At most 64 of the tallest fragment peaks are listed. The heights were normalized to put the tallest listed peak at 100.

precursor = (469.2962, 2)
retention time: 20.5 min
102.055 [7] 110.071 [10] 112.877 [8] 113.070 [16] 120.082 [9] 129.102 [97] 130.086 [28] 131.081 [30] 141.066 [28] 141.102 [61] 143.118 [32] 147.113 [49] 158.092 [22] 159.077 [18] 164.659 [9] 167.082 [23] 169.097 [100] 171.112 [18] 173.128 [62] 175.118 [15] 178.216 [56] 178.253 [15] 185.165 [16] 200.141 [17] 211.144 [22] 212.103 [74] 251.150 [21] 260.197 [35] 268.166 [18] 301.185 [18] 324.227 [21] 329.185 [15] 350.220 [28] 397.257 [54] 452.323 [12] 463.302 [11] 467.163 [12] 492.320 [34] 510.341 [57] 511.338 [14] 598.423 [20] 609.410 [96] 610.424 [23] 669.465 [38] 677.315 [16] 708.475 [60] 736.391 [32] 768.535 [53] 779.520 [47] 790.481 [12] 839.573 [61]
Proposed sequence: GTAVVLHLK
Match confidence: almost certain
Calculated monoisotopic mass: 936.5757 Da
Error: +2.3 ppm
Backbone bonds with an ion: 7 of 8
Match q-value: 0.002
Neutral mass: 936.578 Da
Residues whose order the peaks leave open: G1-T2
Ions assigned: 110.071 imm. H | 129.102 y1-H2O | 130.086 y1-NH3 | 131.081 a2 | 141.066 b2-H2O | 147.113 y1 | 159.077 b2 | 212.103 b3-H2O | 260.197 y2 | 301.185 a4 | 329.185 b4 | 350.220 int(VLH) | 397.257 y3 | 463.302 int(VLHL) | 510.341 y4 | 609.410 y5 | 708.475 y6 | 779.520 y7

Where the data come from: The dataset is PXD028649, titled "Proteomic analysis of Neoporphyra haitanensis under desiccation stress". Species of origin: Pyropia haitanensis. Sample conditions: material: thalli; treatment: hydrated (control). Proteolysis: trypsin. The instrument in this experiment was Orbitrap Fusion Lumos; ions were fragmented by HCD.